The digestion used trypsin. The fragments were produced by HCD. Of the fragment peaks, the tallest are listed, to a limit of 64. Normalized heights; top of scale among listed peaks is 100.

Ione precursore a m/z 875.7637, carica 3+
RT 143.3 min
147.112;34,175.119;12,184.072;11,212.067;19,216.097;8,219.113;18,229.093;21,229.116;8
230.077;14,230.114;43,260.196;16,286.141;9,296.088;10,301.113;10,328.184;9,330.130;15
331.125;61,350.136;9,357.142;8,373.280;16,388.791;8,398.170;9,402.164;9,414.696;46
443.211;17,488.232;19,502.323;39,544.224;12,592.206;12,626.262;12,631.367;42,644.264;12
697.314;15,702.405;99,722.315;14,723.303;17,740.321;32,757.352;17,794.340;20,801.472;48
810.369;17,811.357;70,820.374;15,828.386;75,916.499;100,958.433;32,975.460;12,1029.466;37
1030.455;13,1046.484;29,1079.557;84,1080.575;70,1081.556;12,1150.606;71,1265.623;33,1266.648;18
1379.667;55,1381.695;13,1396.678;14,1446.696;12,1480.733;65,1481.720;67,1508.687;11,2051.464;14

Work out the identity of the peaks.
147.112 y1; 260.196 y2; 373.280 y3; 502.323 y4; 631.367 y5; 702.405 y6; 801.472 y7; 916.499 y8; 1079.557 y9; 1150.606 y10; 1265.623 y11; 1379.667 y12; 1480.733 y13; 229.093 b2; 644.264 b7; 757.352 b8; 828.386 b9; 975.460 b10; 1046.484 b11; 212.067 b2-NH3; 626.262 b7-H2O; 740.321 b8-NH3; 810.369 b9-H2O; 811.357 b9-NH3; 958.433 b10-NH3; 1029.466 b11-NH3; 216.097 internal TN; 219.113 internal AF; 230.077 internal ND; 286.141 internal DVA; 301.113 internal NDA; 330.130 internal AEE; 331.125 internal TND; 350.136 internal DAY; 402.164 internal TNDA; 443.211 internal AEEL

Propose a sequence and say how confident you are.
1) NNGGETALAFAVTNDAYDVAEELIK [very strong]

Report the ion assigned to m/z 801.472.
The peak at m/z 801.472 is y7: the last 7 residues (VAEELIK), charge 1+.

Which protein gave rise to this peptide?
Uncharacterized protein (B9G79_02185, A0A1Z3N4Q0, Bdellovibrio bacteriovorus), residues 92 to 116.

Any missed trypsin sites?
None present.

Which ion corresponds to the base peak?
The m/z 916.499 peak is y8, meaning the last 8 residues (DVAEELIK), charge 1+.